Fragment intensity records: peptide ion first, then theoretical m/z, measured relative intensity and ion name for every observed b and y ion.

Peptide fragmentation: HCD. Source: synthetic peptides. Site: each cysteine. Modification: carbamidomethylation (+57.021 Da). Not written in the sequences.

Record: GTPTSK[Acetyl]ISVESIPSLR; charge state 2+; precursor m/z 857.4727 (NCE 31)
159.076  1 [b2]
175.119  6 [y1]
256.129  1 [b3]
357.177  2 [b4]
375.235  3 [y3]
444.209  1 [b5]
457.253  2 [b9^2]
472.288  60 [y4]
585.372  7 [y5]
614.314  3 [b6]
672.404  20 [y6]
727.398  3 [b7]
778.438  27 [y14^2]
801.446  32 [y7]
814.430  1 [b8]
900.515  18 [y8]
987.547  100 [y9]
1100.631  51 [y10]
1270.737  16 [y11]
1357.769  19 [y12]
1458.816  8 [y13]
1555.869  3 [y14]

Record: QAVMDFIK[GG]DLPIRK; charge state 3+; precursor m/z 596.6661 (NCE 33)
147.113  4 [y1]
200.103  12 [b2]
257.179  9 [y4^2]
299.171  7 [b3]
303.214  9 [y2]
313.721  5 [y5^2]
371.235  2 [y6^2]
416.298  4 [y3]
492.303  30 [y7^2]
513.351  100 [y4]
548.846  16 [y8^2]
622.380  28 [y9^2]
626.435  43 [y5]
679.893  47 [y10^2]
692.307  2 [b6]
741.462  61 [y6]
745.413  49 [y11^2]
794.948  22 [y12^2]
821.443  2 [b13^2]
830.466  7 [y13^2]
983.600  40 [y7]
1096.684  8 [y8]
1243.752  3 [y9]
1358.779  4 [y10]

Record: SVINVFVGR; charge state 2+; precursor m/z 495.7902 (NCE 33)
175.119  22 [y1]
187.108  41 [b2]
232.140  10 [y2]
300.192  6 [b3]
331.209  15 [y3]
402.740  3 [y7^2]
414.235  5 [b4]
478.277  64 [y4]
513.303  4 [b5]
577.346  39 [y5]
691.389  100 [y6]
804.473  83 [y7]

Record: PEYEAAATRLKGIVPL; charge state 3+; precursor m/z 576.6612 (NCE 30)
227.103  26 [b2]
229.155  100 [y2]
328.223  3 [y3]
390.166  7 [b3]
519.209  6 [b4]
590.246  4 [b5]
605.388  1 [y12^2]
615.828  2 [b11^2]
661.283  2 [b6]
669.909  2 [y13^2]
700.880  8 [b13^2]
750.414  21 [b14^2]
751.440  14 [y14^2]
815.962  5 [y15^2]

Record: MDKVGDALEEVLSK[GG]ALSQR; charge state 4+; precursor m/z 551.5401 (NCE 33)
175.119  13 [y1]
247.075  6 [b2]
252.150  2 [y4^2]
303.178  13 [y2]
323.647  2 [b6^2]
359.165  12 [b7^2]
375.170  5 [b3]
390.210  95 [y3]
408.738  17 [y6^2]
415.707  4 [b8^2]
452.254  38 [y7^2]
474.238  6 [b4]
480.229  8 [b9^2]
496.279  5 [y12^3]
503.294  70 [y4]
508.796  38 [y8^2]
531.260  6 [b5]
544.750  12 [b10^2]
558.330  14 [y9^2]
574.331  100 [y5]
594.284  2 [b11^2]
622.852  12 [y10^2]
646.286  10 [b6]
650.826  1 [b12^2]
687.373  19 [y11^2]
691.371  7 [y18^3]
717.324  64 [b7]
743.915  2 [y12^2]
816.469  26 [y6]
830.408  21 [b8]
850.930  1 [b15^2]
865.458  2 [y15^2]
903.501  62 [y7]
914.992  1 [y16^2]
959.450  9 [b9]
1016.585  27 [y8]
1088.493  13 [b10]
1115.653  5 [y9]
1187.561  4 [b11]
1244.696  1 [y10]
1300.645  1 [b12]